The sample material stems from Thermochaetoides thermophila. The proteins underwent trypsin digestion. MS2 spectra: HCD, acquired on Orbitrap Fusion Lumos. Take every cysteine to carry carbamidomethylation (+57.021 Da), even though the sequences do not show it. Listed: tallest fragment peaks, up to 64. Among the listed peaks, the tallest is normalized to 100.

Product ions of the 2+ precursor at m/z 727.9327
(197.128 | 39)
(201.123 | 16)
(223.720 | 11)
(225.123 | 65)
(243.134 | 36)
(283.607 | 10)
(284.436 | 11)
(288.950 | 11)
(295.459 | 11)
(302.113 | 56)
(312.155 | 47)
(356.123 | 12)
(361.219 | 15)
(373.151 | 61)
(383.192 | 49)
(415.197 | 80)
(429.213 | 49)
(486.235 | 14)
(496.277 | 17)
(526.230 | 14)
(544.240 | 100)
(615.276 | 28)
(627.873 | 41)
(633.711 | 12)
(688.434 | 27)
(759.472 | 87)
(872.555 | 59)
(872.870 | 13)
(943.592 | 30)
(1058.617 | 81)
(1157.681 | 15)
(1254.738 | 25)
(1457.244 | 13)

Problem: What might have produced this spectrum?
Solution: SLPVDALATILSVR (prob. 0.99)

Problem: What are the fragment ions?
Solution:
201.123  b2+
312.155  PVD internal
361.219  y3+
383.192  PVDA internal
496.277  PVDAL internal
627.873  y12++
688.434  y6+
759.472  y7+
872.555  y8+
943.592  y9+
1058.617  y10+
1157.681  y11+
1254.738  y12+